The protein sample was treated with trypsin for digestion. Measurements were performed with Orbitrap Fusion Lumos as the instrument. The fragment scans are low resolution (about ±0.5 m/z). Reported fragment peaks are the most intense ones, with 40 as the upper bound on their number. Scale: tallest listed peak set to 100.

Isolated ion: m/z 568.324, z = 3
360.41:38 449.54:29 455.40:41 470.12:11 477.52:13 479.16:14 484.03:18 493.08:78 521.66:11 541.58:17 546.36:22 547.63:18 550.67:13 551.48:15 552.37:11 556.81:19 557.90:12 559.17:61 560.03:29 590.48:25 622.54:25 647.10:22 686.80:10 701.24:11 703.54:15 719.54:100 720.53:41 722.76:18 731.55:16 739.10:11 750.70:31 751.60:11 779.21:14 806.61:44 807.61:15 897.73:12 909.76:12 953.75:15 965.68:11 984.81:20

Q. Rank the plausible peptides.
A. KLPIVAQFSPPSYAGK
P(correct): 99%

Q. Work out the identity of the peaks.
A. 360.41 y7++ | 449.54 b8++ | 477.52 y9++ | 484.03 b9-H2O++ | 493.08 b9++ | 541.58 y10++ or b10++ | 551.48 b5 | 622.54 y6 | 719.54 y7 | 720.53 y7 isotope | 722.76 y14-H2O++ or a7 | 731.55 y14++ | 750.70 b7 or b14++ | 779.21 b15++ or y15-H2O++ | 806.61 y8 | 807.61 y8 isotope | 897.73 b8 | 953.75 y9 | 984.81 b9

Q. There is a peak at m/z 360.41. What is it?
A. The m/z 360.41 peak is y7++, meaning the last 7 residues (PPSYAGK), charge 2+.

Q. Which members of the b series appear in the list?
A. b5, b8 and b9.

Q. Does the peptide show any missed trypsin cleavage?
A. The peptide has 1, after K1.